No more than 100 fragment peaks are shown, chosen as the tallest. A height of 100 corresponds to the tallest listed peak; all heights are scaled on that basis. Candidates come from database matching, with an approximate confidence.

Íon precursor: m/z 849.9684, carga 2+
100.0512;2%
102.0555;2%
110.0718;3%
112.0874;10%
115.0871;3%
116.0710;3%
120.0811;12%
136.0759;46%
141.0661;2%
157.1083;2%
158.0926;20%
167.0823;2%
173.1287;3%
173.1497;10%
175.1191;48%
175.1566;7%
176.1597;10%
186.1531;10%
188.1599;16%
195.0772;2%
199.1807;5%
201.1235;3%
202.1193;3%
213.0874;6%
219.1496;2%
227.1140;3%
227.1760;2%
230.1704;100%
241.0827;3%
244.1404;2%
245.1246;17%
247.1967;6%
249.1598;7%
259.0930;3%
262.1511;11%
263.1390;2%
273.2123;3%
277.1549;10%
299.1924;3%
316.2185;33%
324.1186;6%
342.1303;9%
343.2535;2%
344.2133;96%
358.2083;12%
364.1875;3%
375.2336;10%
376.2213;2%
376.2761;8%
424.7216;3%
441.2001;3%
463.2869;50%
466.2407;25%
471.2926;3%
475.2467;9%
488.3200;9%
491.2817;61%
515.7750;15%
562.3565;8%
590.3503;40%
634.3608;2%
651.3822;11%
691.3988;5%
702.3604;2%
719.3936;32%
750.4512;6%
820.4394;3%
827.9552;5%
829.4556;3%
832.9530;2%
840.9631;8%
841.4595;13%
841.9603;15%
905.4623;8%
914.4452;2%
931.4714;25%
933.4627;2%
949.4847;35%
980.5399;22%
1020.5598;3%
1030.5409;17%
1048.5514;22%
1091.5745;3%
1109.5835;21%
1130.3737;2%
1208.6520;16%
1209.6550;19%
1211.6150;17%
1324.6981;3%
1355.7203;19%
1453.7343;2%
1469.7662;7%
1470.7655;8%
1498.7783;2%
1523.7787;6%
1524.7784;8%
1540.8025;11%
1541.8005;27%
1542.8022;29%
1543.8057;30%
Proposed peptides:
1. (tmt)-NFVEETVYLLSR (confidence 99%)
Bonds covered: 10 of 11
Peak labels:
ion	m/z
y1	175.1191
y2	262.1511
y3	375.2336
y4	488.3200
y5	651.3822
y6	750.4512
y8	980.5399
y9	1109.5835
y10	1208.6520
y11	1355.7203
b1	344.2133
b2	491.2817
b3	590.3503
b4	719.3936
b6	949.4847
b7	1048.5514
b8	1211.6150
b9	1324.6981
y1-H2O	157.1083
y1-NH3	158.0926
y2-H2O	244.1404
y2-NH3	245.1246
y3-NH3	358.2083
y4-NH3	471.2926
y5-NH3	634.3608
y9-H2O	1091.5745
b4-NH3	702.3604
b6-H2O	931.4714
b7-H2O	1030.5409
a1	316.2185
a2	463.2869
a3	562.3565
a4	691.3988
a7	1020.5598
precursor-H2O^2+	840.9631
precursor-NH3^2+	841.4595
internal-TV-CO	173.1287
internal-LL-CO	199.1807
internal-TV	201.1235
internal-LL	227.1760
internal-EE-H2O	241.0827
internal-YL-CO	249.1598
internal-EE	259.0930
internal-VY	263.1390
internal-YL	277.1549
internal-TVY	364.1875
internal-VYL	376.2213
imm E	102.0555
imm R-NH3	112.0874
imm F	120.0811
imm Y	136.0759
intact tag	230.1704
precursor-NH3^2+ iso1	841.9603
y10 iso1	1209.6550

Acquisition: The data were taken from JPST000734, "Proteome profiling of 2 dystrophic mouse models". The sample was obtained from Mus musculus. Recorded for this sample: strain: C57BL/6 background; material: tibialis anterior muscle; health: mixed: healthy and Duchenne muscular dystrophy models; time: 16 weeks of age; multiplexed genotypes: wild type, mdx, mdx52 (3 mice each); fraction: IEF fraction 50. The digesting enzyme was trypsin. The peptide ions were fragmented by HCD; the mass spectrometer was Q Exactive.